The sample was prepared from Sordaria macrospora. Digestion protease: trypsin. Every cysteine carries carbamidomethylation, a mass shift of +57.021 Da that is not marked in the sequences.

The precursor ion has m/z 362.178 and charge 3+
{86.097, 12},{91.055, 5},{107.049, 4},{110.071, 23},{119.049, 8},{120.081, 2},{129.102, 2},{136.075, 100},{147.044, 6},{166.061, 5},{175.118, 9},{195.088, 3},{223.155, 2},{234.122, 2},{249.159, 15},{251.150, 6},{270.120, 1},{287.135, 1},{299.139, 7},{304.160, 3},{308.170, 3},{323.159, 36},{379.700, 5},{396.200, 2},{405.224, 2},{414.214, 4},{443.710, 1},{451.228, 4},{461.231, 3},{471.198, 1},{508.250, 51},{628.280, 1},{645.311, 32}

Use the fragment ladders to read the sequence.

Since the precursor at m/z 362.178 has charge 3+, its neutral mass is 1083.512 Da.

y ions read from the C-terminal end; the starting point is water plus a proton (19.018):
y1 175.118: +156.100 = R
y2 304.160: +129.042 = E
y3 451.228: +147.068 = F
y4 508.250: +57.022 = G
y5 645.311: +137.061 = H
From the last y ion to the whole peptide (MH+): 439.21 = an unread stretch

Sequence with mass gaps: <439.21>HGFER.

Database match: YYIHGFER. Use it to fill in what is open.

439.21 = YYI (calculated 439.211)
Total: 1083.514 Da calculated, 1083.512 Da from the precursor.

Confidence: 0.99
Peak identities:
- imm L/I, 86.097
- imm H, 110.071
- imm F, 120.081
- imm Y, 136.075
- y(1), 175.118
- int(HG), 195.088
- int(IH-28), 223.155
- int(IH), 251.150
- y(2)-17, 287.135
- a(2), 299.139
- y(2), 304.160
- int(IHG), 308.170
- y(5)(2+), 323.159
- y(6)(2+), 379.700
- int(YIH), 414.214
- y(3), 451.228
- y(7)(2+), 461.231
- int(HGFE), 471.198
- y(4), 508.250
- y(5)-17, 628.280
- y(5), 645.311